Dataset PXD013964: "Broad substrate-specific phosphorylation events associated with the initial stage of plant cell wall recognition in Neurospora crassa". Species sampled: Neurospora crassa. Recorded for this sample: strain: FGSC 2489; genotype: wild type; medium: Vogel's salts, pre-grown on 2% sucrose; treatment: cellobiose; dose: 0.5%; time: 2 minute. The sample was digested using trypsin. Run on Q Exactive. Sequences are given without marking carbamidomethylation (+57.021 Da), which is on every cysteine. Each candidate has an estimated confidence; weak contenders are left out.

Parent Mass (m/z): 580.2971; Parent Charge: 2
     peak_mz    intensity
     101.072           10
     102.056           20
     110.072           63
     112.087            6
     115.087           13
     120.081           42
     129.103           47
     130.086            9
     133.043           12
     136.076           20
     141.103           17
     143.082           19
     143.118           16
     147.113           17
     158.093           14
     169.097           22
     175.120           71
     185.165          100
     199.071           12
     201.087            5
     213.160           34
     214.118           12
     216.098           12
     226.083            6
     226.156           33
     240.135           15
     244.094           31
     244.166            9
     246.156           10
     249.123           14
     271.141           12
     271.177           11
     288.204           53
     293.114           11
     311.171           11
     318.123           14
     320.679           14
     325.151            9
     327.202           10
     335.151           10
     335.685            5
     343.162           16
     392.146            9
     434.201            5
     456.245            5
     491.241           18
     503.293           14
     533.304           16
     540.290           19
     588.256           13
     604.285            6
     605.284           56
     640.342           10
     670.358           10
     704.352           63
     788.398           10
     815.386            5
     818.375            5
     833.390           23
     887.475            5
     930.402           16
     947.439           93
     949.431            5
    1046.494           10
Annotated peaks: 175.120 (y1 +R), 335.151 (y2 +C), 491.241 (y4 +GV), 605.284 (y5 +N), 704.352 (y6 +V), 833.390 (y7 +E), 947.439 (y8 +N), 1046.494 (y9 +V), 213.160 (b2 +IV), 327.202 (b3 +N), 456.245 (b4 +E), 158.093 (y1-NH3), 318.123 (y2-NH3), 588.256 (y5-NH3), 815.386 (y7-H2O), 930.402 (y8-NH3), 185.165 (a2), 214.118 (internal-VN), 216.098 (internal-NE-CO), 226.083 (internal-NE-H2O), 244.094 (internal-NE), 271.141 (internal-VNG), 325.151 (internal-VNE-H2O), 343.162 (internal-VNE), 102.056 (imm. E), 112.087 (imm. R-NH3), 133.043 (imm. C(cam))
Possible identities:
1) IVNEVNGVCR (confidence 0.99)
Modifications: only the fixed ones
Molecular formula: C47H82N16O16S
Calculated mass: 1158.5815 Da
Intensity explained: 53%
Bond coverage: 8 of 9
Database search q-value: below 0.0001
Source protein: GMP synthase [glutamine-hydrolyzing] (gua-3, Q7S4T9)
Species: Neurospora crassa
Order not shown by the fragments: G7-V8